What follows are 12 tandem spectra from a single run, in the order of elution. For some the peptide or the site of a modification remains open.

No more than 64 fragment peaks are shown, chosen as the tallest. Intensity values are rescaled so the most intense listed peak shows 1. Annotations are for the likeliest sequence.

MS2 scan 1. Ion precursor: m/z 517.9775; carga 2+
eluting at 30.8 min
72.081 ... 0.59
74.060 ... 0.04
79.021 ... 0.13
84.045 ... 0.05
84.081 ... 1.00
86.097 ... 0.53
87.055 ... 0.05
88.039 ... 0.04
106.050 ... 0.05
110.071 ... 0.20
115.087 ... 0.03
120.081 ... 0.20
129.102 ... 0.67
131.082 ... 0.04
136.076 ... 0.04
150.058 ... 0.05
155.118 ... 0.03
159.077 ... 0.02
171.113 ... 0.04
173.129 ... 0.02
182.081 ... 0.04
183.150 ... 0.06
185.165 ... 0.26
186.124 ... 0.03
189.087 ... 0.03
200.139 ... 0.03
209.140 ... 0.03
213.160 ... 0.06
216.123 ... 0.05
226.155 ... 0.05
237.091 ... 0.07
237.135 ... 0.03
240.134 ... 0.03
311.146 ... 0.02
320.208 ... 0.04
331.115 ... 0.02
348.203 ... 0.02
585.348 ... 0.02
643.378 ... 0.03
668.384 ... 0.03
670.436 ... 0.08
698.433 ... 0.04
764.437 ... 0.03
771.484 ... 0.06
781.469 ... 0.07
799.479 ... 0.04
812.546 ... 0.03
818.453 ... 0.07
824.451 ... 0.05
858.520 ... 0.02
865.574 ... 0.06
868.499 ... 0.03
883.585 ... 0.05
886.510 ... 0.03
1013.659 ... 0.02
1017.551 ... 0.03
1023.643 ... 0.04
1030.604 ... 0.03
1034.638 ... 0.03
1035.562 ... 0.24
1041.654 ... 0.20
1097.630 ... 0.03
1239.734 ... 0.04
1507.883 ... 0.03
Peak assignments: -
Best match: unassigned
Neutral mass: 1033.940 Da

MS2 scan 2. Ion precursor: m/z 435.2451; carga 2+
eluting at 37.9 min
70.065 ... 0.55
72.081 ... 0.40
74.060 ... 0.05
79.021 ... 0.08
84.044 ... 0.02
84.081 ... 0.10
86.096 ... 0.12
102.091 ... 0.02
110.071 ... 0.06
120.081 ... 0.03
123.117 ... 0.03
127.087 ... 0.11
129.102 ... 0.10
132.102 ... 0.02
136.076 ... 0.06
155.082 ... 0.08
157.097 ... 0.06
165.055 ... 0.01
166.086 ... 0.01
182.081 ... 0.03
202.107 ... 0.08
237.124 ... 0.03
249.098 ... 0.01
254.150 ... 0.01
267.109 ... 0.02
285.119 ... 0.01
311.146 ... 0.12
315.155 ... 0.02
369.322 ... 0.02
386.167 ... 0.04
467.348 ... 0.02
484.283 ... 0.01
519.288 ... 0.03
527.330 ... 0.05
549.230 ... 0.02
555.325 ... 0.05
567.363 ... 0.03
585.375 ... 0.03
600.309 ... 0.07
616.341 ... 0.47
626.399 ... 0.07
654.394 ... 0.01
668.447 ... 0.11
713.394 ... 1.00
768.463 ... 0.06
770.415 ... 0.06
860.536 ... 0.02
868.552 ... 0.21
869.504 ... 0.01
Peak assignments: 70.07 = Imm-P; 72.08 = Imm-V; 86.10 = Imm-L/I; 127.09 = int. GP-CO; 129.10 = a2; 132.10 = y1; 155.08 = int. GP; 157.10 = b2; 254.15 = b3; 519.29 = y5; 616.34 = y6; 713.39 = y7; 770.42 = y8
Best match: VGPPGRSSL (90%)
Neutral mass: 868.476 Da
Order not shown by the fragments: G5-S8
Probably co-isolated: VIRDAVTYTEH (3+), giving 285.12 = y2; 386.17 = y3; 549.23 = y4; 555.33 = b5; 654.39 = b6

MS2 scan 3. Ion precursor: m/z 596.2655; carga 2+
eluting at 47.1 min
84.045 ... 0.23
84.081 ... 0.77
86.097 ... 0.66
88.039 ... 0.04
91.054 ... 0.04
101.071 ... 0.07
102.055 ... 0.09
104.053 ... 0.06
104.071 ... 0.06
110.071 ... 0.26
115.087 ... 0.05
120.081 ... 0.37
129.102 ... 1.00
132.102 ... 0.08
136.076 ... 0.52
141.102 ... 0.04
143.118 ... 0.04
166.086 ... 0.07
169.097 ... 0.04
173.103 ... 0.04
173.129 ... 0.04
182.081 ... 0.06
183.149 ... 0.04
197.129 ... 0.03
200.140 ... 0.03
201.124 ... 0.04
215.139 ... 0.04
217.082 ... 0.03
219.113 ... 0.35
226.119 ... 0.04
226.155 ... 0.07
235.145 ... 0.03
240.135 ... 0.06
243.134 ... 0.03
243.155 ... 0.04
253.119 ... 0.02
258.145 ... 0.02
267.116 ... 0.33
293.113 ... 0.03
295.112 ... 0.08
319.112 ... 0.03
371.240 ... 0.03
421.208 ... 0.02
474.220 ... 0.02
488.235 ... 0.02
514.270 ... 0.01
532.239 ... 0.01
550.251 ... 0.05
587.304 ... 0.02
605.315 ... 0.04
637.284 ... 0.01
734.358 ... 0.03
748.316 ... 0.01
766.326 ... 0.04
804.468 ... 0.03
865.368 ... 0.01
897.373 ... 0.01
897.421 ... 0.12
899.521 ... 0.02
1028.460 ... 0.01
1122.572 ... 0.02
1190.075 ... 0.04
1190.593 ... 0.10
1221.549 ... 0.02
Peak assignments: 84.05 = Imm-E-H2O; 84.08 = Imm-K-NH3; 86.10 = Imm-L/I; 102.06 = Imm-E; 104.05 = Imm-M; 132.10 = y1; 136.08 = Imm-Y; 243.13 = y2-H2O; 267.12 = a2; 295.11 = b2; 421.21 = int. YEK; 474.22 = int. EKES; 550.25 = int. YEKE; 587.30 = y5-H2O; 605.32 = y5; 734.36 = y6; 897.42 = y7; 1028.46 = y8
Best match: YMYEKESEL (90%)
Neutral mass: 1190.516 Da
Order not shown by the fragments: K5-E8

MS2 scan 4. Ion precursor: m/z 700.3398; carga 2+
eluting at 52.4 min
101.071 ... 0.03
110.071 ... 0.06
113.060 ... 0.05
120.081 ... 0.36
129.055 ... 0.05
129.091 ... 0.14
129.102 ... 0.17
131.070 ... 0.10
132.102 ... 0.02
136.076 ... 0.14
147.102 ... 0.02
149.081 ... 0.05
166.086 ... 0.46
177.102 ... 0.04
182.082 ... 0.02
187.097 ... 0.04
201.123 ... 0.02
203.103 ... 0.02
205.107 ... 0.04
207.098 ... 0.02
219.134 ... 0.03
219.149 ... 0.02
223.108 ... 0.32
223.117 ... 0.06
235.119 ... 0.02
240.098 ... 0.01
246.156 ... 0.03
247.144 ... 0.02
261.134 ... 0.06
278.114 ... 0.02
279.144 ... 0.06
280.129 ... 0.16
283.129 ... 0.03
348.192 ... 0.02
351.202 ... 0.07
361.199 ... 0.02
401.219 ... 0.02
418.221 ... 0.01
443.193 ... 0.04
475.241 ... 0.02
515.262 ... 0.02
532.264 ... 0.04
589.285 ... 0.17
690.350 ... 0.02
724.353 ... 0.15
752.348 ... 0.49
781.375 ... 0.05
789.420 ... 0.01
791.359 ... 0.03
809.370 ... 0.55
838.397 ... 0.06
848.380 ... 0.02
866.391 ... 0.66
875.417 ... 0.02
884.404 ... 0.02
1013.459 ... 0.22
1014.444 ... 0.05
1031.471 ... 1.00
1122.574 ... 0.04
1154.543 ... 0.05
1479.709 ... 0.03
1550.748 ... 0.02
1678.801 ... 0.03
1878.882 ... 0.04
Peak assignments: -
Best match: not identified
Neutral mass: 1398.665 Da

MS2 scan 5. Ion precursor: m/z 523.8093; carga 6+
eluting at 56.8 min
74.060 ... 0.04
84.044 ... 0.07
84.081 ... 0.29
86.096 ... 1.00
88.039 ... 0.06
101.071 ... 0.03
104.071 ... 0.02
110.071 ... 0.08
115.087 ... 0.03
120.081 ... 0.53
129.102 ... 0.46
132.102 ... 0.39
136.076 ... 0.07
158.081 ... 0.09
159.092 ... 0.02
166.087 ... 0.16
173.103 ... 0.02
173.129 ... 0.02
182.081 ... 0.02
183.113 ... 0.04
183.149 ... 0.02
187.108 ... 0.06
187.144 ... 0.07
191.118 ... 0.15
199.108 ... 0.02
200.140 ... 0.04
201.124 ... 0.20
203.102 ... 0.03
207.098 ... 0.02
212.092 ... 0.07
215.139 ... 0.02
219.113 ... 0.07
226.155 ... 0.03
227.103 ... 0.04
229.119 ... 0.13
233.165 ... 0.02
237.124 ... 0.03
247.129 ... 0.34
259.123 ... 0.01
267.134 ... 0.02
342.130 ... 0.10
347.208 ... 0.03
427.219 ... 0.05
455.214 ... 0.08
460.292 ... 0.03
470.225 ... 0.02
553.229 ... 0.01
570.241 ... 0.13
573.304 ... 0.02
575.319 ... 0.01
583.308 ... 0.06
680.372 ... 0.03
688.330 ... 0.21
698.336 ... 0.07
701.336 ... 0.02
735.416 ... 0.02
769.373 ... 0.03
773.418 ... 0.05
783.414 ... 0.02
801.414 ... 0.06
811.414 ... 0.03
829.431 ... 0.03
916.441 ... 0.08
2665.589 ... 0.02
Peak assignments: -
Best match: unidentified
Neutral mass: 3136.812 Da

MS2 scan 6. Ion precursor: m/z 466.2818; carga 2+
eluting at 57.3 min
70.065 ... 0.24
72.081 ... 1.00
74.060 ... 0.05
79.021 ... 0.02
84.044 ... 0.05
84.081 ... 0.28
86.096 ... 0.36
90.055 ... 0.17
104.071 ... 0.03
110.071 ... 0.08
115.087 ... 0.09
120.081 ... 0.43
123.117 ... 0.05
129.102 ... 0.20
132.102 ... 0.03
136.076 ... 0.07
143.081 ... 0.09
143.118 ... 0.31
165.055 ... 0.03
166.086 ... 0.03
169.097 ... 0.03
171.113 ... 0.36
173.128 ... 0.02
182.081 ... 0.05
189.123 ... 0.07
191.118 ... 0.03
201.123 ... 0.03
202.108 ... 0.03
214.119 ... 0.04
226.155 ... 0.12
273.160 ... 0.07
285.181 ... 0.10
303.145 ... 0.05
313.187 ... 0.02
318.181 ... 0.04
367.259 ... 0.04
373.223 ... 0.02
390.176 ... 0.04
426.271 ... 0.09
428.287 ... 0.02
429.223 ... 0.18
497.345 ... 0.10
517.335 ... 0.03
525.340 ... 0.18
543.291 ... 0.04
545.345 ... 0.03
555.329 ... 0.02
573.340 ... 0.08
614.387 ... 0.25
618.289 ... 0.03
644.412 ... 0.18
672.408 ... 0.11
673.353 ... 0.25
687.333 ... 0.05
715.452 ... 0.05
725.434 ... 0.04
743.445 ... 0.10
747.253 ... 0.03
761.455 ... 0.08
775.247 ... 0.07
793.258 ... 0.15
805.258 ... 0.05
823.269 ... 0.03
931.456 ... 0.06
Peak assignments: 70.07 = Imm-P; 72.08 = Imm-V; 84.08 = Imm-K-NH3; 86.10 = Imm-L/I; 90.06 = y1; 120.08 = Imm-F; 143.12 = a2; 171.11 = b2; 173.13 = int. SL-CO; 189.12 = y2; 201.12 = int. SL; 226.16 = int. PK; 313.19 = int. PKS; 318.18 = b3; 373.22 = int. FPK; 426.27 = int. PKSL; 428.29 = int. KSLV; 517.34 = y5; 525.34 = int. PKSLV; 614.39 = y6; 715.45 = a7; 725.43 = b7-H2O; 743.45 = b7; 761.46 = y7
Best match: VAFPKSLVA (65%)
Neutral mass: 930.549 Da

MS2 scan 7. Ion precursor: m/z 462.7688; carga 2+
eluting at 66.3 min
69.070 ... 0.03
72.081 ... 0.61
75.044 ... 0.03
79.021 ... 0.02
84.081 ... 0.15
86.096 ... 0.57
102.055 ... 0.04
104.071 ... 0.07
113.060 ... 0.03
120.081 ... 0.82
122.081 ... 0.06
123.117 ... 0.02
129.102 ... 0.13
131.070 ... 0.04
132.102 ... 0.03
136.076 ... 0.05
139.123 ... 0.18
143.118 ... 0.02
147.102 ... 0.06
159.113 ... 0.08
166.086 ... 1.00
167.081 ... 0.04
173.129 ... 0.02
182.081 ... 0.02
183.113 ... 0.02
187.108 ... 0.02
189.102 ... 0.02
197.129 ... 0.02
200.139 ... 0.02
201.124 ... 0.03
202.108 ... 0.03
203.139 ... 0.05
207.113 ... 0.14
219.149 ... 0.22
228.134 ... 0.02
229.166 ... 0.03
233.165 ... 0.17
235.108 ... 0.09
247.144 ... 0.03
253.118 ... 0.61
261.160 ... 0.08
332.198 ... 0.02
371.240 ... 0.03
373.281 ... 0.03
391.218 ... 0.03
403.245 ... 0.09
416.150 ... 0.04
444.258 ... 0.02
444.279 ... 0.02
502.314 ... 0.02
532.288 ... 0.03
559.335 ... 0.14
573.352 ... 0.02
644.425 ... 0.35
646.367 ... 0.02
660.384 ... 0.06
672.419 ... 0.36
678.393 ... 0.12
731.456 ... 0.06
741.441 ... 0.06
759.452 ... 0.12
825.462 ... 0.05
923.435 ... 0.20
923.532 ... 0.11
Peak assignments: 72.08 = Imm-V; 86.10 = Imm-L/I; 120.08 = Imm-F; 166.09 = y1; 173.13 = int. IS-CO; 183.11 = int. IS-H2O; 201.12 = int. IS; 219.15 = a2; 235.11 = y2-H2O; 247.14 = b2; 253.12 = y2; 403.25 = b3; 502.31 = b4; 559.34 = b5; 644.43 = a6; 660.38 = y6-H2O; 672.42 = b6; 678.39 = y6; 731.46 = a7; 741.44 = b7-H2O; 759.45 = b7; 825.46 = y7
Best match: VFRVGISF (98%)
Neutral mass: 923.523 Da
Order not shown by the fragments: none

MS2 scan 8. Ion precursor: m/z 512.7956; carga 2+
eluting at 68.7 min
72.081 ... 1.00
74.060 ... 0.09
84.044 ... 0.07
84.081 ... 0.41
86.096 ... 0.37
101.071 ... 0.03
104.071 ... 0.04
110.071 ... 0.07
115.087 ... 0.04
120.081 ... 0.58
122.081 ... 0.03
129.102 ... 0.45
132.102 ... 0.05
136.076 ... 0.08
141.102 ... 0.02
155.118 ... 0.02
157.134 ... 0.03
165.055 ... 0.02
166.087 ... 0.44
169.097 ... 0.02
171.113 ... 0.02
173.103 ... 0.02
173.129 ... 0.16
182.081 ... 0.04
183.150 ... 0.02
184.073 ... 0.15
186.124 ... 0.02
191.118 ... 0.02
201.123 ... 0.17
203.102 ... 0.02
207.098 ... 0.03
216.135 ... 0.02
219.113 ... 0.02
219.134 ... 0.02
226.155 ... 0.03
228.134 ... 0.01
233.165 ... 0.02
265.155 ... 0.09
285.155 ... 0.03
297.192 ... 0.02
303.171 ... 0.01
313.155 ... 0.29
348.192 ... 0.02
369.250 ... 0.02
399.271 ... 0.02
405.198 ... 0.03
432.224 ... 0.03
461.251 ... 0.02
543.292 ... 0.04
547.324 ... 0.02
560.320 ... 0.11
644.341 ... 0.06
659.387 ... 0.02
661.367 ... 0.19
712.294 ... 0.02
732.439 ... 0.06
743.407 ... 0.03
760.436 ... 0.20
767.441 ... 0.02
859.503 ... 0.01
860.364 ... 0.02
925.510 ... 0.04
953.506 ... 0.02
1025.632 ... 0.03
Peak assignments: 72.08 = Imm-V; 84.08 = Imm-K-NH3; 86.10 = Imm-L/I; 120.08 = Imm-F; 166.09 = y1; 173.13 = a2; 191.12 = int. AF-CO; 201.12 = b2; 219.11 = int. AF; 265.16 = y2; 432.22 = int. AFNV; 461.25 = int. KAFN; 547.32 = b5; 644.34 = b6-NH3; 661.37 = b6; 732.44 = a7; 743.41 = b7-NH3; 760.44 = b7; 859.50 = b8
Best match: SLKAFNVVF (85%)
Neutral mass: 1023.577 Da
Order not shown by the fragments: S1-L2, K3-F5

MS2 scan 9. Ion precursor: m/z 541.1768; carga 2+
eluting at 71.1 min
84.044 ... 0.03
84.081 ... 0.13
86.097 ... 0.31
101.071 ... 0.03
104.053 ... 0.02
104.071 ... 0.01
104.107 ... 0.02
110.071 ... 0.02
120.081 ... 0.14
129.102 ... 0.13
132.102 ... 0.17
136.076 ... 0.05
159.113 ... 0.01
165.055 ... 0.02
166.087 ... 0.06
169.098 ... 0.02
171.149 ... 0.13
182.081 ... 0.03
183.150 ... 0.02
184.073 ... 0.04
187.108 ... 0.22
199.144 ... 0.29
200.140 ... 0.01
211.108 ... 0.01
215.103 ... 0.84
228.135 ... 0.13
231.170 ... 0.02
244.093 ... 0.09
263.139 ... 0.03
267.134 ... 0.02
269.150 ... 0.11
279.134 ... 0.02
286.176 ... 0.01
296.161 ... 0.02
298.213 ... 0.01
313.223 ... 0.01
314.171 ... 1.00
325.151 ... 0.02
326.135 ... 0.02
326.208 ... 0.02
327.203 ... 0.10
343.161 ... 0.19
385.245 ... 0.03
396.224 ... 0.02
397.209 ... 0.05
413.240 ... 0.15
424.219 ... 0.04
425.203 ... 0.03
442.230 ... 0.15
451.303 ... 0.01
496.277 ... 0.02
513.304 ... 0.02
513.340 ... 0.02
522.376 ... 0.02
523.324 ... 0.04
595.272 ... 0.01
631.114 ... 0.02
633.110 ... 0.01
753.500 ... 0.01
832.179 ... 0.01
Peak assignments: -
Best match: unknown
Neutral mass: 1080.339 Da

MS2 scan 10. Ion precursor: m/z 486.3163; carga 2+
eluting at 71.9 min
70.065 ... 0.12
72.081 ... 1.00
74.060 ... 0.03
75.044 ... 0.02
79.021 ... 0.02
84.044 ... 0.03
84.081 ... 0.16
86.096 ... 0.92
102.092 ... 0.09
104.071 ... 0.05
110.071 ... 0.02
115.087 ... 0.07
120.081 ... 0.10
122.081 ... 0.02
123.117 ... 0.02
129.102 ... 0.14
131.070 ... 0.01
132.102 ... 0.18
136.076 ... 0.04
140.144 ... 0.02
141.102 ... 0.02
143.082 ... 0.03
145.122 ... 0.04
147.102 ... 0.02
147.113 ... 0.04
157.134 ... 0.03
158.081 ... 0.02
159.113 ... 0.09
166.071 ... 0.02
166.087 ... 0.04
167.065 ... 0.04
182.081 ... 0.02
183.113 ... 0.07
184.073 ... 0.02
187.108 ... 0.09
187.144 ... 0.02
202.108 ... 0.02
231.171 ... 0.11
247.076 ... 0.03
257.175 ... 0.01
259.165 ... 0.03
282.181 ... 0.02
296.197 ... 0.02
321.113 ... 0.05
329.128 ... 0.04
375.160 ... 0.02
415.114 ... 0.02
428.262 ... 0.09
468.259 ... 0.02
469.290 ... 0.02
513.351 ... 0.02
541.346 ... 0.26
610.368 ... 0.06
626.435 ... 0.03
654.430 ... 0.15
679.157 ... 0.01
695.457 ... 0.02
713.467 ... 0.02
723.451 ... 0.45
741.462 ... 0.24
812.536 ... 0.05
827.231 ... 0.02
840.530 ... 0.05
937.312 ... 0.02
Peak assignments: 72.08 = Imm-V; 86.10 = Imm-L/I; 132.10 = y1; 159.11 = int. SV-CO; 187.11 = int. SV; 231.17 = y2; 428.26 = b4; 513.35 = a5; 541.35 = b5; 626.44 = a6; 654.43 = b6; 713.47 = a7; 723.45 = b7-H2O; 741.46 = b7; 812.54 = a8; 840.53 = b8
Best match: RASLLLSVL (90%)
Neutral mass: 970.618 Da
Order not shown by the fragments: R1-L4

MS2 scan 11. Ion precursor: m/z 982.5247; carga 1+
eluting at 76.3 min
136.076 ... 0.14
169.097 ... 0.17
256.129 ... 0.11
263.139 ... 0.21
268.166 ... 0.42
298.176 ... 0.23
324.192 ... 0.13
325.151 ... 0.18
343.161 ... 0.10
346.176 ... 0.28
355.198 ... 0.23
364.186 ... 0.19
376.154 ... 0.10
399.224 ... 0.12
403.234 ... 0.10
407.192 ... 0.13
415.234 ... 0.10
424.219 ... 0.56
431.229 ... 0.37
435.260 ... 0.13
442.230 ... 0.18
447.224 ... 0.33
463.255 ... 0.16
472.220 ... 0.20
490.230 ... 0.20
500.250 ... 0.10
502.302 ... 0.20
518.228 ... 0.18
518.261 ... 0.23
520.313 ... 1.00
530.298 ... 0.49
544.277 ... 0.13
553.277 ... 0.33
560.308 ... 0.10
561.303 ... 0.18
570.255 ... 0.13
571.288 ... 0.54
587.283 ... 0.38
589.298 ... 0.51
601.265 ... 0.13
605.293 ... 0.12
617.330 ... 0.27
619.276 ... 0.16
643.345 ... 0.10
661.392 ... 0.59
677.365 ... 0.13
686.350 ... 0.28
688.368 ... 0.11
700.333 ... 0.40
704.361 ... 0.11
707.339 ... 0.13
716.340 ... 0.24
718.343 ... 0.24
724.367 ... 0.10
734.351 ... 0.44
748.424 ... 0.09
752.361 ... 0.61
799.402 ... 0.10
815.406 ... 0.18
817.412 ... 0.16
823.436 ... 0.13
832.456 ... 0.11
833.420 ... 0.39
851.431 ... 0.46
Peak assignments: 136.08 = Imm-Y; 256.13 = int. SPA; 268.17 = int. PAV; 343.16 = int. SSPA; 355.20 = int. SPAV; 431.23 = int. PAVY; 472.22 = b5-H2O; 490.23 = b5; 530.30 = int. PAVYV; 561.30 = a6; 571.29 = b6-H2O; 589.30 = b6; 661.39 = y6; 724.37 = a7; 734.35 = b7-H2O; 748.42 = y7; 752.36 = b7; 823.44 = a8; 833.42 = b8-H2O; 851.43 = b8
Best match: FSSPAVYVL (95%)
Neutral mass: 981.517 Da
Order not shown by the fragments: F1-S2, P4-A5

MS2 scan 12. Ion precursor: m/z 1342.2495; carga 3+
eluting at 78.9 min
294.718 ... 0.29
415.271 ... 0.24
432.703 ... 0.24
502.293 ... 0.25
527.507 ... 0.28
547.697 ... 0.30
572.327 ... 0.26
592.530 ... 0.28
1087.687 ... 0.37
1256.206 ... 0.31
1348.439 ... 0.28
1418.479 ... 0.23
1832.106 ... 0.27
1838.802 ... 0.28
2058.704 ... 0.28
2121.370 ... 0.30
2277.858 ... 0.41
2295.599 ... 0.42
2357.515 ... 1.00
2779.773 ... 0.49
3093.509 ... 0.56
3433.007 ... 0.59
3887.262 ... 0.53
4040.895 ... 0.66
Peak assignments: -
Best match: unassigned
Neutral mass: 4023.727 Da

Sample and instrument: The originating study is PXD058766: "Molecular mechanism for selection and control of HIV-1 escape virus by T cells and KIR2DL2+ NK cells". The study's record names Homo sapiens and Human immunodeficiency virus 1. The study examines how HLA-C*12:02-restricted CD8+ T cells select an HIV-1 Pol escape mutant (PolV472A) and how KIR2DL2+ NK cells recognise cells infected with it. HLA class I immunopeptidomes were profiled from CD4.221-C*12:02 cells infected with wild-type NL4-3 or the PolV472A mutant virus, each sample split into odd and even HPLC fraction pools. Sample details: strain: CD4.221-C*12:02; material: B lymphoblastoid cells; treatment: HIV-1 NL4-3 PolV472A infection; genotype: virus Pol V472A mutant; time: 3 days post infection; extract: HLA class I peptides (W6/32 immunoprecipitation); fraction: even fraction pool. The spectra come from peptides that were not subjected to protease digestion. The spectra were recorded on Q Exactive HF.